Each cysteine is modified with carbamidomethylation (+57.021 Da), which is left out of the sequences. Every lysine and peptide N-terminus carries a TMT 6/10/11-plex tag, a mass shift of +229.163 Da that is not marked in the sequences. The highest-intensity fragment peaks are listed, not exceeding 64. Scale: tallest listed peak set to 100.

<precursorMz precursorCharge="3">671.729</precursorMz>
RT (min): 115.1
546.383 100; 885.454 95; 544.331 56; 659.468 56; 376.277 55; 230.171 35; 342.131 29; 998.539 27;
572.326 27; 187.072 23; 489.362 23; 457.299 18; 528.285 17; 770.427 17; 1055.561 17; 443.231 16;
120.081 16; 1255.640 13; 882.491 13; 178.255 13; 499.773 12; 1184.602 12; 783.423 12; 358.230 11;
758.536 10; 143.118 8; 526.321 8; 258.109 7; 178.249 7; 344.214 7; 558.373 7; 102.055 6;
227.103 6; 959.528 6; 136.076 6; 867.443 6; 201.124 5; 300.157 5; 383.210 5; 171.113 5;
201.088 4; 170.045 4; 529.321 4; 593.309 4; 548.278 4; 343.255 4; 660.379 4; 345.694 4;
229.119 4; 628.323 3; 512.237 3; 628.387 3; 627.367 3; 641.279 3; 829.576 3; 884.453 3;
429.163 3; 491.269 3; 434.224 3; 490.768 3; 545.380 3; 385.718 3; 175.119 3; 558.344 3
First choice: QVSPEDLGEAVLGLK (confident)
Modifications: only the fixed ones | Monoisotopic mass: 2012.1560 Da | Matched intensity: 75% | Neutral mass: 2012.165 Da
Interpreted peaks: 102.06 imm(E), 143.12 int(LG-CO), 171.11 int(LG), 187.07 int(GE), 201.09 int(EA), 201.12 int(DL-CO), 227.10 int(PE), 229.12 int(DL), 230.17 whole tag, 258.11 int(GEA), 300.16 int(LGE), 342.13 int(PED), 358.23 b1, 376.28 y1, 429.16 int(SPED), 457.30 b2, 489.36 y2, 512.24 int(PEDLG), 526.32 b3-H2O, 544.33 b3, 546.38 y3, 641.28 int(PEDLGE), 659.47 y4, 758.54 y5, 770.43 b5, 829.58 y6, 867.44 b6-H2O, 885.45 b6, 998.54 b7, 1055.56 b8, 1184.60 b9, 1255.64 b10

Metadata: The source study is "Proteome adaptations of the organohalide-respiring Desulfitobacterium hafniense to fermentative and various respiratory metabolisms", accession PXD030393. The sample comes from Desulfitobacterium hafniense DCB-2. Sample details: strain: DCB-2; material: cells; extract: OFF-Gel peptide fraction; fraction: 01. Proteolysis was carried out with trypsin. Acquisition details: instrument Orbitrap Fusion Lumos, fragmentation HCD.